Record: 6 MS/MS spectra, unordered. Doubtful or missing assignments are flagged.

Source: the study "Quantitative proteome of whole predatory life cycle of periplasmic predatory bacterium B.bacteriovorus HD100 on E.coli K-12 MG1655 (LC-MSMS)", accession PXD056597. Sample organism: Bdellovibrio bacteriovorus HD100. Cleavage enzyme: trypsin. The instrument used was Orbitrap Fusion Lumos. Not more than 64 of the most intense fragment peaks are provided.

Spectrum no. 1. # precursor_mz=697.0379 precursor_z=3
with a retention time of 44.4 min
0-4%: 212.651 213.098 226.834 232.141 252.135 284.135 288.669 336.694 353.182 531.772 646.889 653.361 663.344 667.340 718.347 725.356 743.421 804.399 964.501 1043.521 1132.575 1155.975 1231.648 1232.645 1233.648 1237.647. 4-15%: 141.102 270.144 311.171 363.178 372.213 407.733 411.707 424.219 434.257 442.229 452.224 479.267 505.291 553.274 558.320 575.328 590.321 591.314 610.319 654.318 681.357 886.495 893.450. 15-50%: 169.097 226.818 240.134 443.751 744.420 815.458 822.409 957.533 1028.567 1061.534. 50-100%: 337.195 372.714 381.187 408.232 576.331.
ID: [TMTpro]-EAAPAAAAAPAAPATTAPAGH, probability 99%
Modifications: a TMTpro tag on the N-terminus | Intensity explained: 53% | Bond coverage: 17 of 20 | Protein: Uncharacterized protein (Bd2577, Q6MK36) | Observed mass: 2088.092 Da
Fragment annotation: 576.331 = b3 | 381.187 = y4 | 744.420 = b5 | 822.409 = y9 | 240.134 = int AAP | 169.097 = int AP | 815.458 = b6 | 1061.534 = y12 | 957.533 = b8 | 1028.567 = b9 | 886.495 = b7 | 452.224 = y5 | 505.291 = b2 | 654.318 = y7 | 311.171 = int AAPA | 553.274 = y6 | 411.707 = y9++ | 893.450 = y10 | 141.102 = int AP-CO | 434.257 = b1 | 270.144 = int PAT | 442.229 = int PATTA | 363.178 = y8++ | 558.320 = b3-H2O | 725.356 = y8 | 804.399 = y9-H2O | 213.098 = y2 | 1043.521 = y12-H2O | 284.135 = y3 | 1132.575 = y13 | 252.135 = int PAT-H2O

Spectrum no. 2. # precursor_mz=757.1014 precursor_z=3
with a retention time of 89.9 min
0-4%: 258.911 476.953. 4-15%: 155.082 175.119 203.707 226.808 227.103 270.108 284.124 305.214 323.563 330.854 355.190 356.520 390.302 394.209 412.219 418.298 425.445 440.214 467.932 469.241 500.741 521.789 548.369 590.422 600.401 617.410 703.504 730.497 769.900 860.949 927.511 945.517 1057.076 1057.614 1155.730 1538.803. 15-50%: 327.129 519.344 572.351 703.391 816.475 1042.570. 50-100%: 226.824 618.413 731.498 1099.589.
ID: [TMTpro]-LTVIPGDGIGPEIMAQVVR, probability 99%
Modifications: a TMTpro tag on the N-terminus | Intensity explained: 73% | Bond coverage: 12 of 18 | Protein: 3-isopropylmalate dehydrogenase (leuB, Q6MNJ0) | Observed mass: 2268.282 Da
Fragment annotation: 731.498 = b4 | 618.413 = b3 | 1099.589 = y10 | 1042.570 = y9 | 327.129 = int PGDG | 703.391 = y6 | 519.344 = b2 | 816.475 = y7 | 572.351 = y5 | 1057.614 = b8 | 418.298 = b1 | 284.124 = int GPE | 945.517 = y8 | 521.789 = y9++ | 600.401 = b3-H2O | 769.900 = y15++ | 227.103 = int PE | 703.504 = a4 | 590.422 = a3 | 440.214 = int PGDGI | 1538.803 = y15 | 390.302 = a1 | 175.119 = y1 | 155.082 = int PG | 927.511 = y8-H2O | 270.108 = int PGD | 305.214 = tag ion

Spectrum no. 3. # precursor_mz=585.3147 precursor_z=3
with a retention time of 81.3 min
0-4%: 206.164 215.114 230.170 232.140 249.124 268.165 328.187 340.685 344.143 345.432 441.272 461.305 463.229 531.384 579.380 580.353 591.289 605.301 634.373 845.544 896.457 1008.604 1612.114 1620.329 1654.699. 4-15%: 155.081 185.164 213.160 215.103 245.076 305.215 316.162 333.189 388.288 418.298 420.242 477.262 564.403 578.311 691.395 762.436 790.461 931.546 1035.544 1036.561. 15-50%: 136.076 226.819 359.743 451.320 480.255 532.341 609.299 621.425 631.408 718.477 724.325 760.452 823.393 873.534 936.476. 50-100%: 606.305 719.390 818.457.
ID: [TMTpro]-DGEIVIVDEFTGR, probability 99%
Modifications: a TMTpro tag on the N-terminus | Intensity explained: 61% | Bond coverage: 11 of 12 | Protein: Protein translocase subunit SecA (secA, Q6MR29) | Observed mass: 1752.922 Da
Fragment annotation: 606.305 = b3 | 719.390 = b4 | 818.457 = b5 | 724.325 = y6 | 823.393 = y7 | 609.299 = y5 | 936.476 = y8 | 480.255 = y4 | 578.311 = a3 | 691.395 = a4 | 185.164 = int IV-CO | 931.546 = b6 | 305.215 = tag ion | 333.189 = y3 | 420.242 = b1 | 477.262 = b2 | 316.162 = y3-NH3 | 790.461 = a5 | 1035.544 = y9 | 245.076 = int DE | 215.103 = int VD | 213.160 = int IV | 249.124 = int FT | 591.289 = y5-H2O | 232.140 = y2 | 328.187 = int IVD | 463.229 = y4-NH3 | 215.114 = y2-NH3 | 344.143 = int VDE
Probably mixed in: [TMTpro]-LNVELYPGLK[TMTpro], 3+, precursor 585.36. Ions: 451.320 = y1 | 532.341 = b2 | 564.403 = y2 | 621.425 = y3 | 631.408 = b3 | 718.477 = y4 | 760.452 = b4 | 873.534 = b5

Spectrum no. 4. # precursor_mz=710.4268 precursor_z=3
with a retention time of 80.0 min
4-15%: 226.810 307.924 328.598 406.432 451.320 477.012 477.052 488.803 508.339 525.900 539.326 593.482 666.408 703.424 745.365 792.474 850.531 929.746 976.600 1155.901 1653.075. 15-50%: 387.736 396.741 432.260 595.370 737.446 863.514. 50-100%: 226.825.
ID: [TMTpro]-TTLTAAITTTLAASGK[TMTpro], probability 99%
Modifications: a TMTpro tag on the N-terminus and a TMTpro tag on K16 | Intensity explained: 37% | Bond coverage: 9 of 15 | Protein: Elongation factor Tu (tuf, Q6MJ00) | Observed mass: 2128.259 Da
Fragment annotation: 863.514 = b6 | 595.370 = y3 | 737.446 = y5 | 666.408 = y4 | 508.339 = y2 | 451.320 = y1 | 976.600 = b7 | 792.474 = b5 | 850.531 = y6 | 703.424 = b4-H2O

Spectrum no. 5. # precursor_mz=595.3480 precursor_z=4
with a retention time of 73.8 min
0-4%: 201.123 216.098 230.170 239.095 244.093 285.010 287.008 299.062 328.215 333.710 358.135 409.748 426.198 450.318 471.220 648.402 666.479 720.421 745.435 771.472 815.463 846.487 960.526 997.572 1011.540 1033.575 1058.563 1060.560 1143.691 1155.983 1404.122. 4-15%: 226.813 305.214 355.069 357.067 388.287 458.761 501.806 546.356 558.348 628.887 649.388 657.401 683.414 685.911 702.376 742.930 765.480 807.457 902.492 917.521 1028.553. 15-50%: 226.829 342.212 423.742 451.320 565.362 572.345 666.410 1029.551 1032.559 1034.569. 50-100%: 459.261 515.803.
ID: [TMTpro]-LGAHYALILGGNEVTNK[TMTpro], probability 60% / [TMTpro]-IGAHYALILGGNEVTNK[TMTpro], probability 35%
I/L variants: identical fragment masses.
Observed mass: 2377.363 Da
Fragment annotation (first sequence): 515.803 = b7++ | 459.261 = b6++ | 572.345 = b8++ | 666.410 = y3 | 423.742 = b5++ | 565.362 = y2 | 451.320 = y1 | 342.212 = b4++ | 546.356 = b3 | 683.414 = b4 | 628.887 = b9++ | 742.930 = b12++ | 305.214 = tag ion | 685.911 = b11++ | 917.521 = b6 | 657.401 = b10++ | 807.457 = b13++ | 649.388 = y3-NH3 | 765.480 = y4 | 846.487 = b5 | 1143.691 = b8 | 333.710 = y3++ | 216.098 = int TN | 201.123 = int VT | 244.093 = int NE | 358.135 = int GGNE | 648.402 = y3-H2O

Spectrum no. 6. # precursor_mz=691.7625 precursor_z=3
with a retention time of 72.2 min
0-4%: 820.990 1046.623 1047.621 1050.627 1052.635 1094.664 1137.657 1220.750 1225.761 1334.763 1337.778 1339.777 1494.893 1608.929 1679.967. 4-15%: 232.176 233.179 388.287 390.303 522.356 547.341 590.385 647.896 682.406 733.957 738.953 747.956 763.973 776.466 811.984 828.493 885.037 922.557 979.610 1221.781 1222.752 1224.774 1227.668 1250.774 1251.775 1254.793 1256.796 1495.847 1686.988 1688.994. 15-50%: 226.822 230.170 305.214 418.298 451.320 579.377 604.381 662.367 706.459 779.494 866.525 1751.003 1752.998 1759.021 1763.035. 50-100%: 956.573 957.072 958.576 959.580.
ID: [TMTpro]-LEDK[TMTpro]LSSLGAK[TMTpro], probability 99%
Modifications: a TMTpro tag on the N-terminus, a TMTpro tag on K4 and a TMTpro tag on K11 | Intensity explained: 33% | Bond coverage: 9 of 10 | Protein: UDP-N-acetylglucosamine 1-carboxyvinyltransferase (murA, Q6MRK7) | Observed mass: 2072.266 Da
Fragment annotation: 579.377 = y3 | 662.367 = b3 | 451.320 = y1 | 706.459 = y8++ | 866.525 = y6 | 418.298 = b1 | 305.214 = tag ion | 779.494 = y5 | 604.381 = b5++ | 647.896 = b6++ | 682.406 = b7-H2O++ | 776.466 = b9++ | 547.341 = b2 | 522.356 = y2 | 828.493 = y10++ | 979.610 = y7 | 811.984 = b10++ | 390.303 = a1 | 747.956 = b8++ | 738.953 = b8-H2O++ | 763.973 = y9++ | 1494.893 = b8 | 1094.664 = b4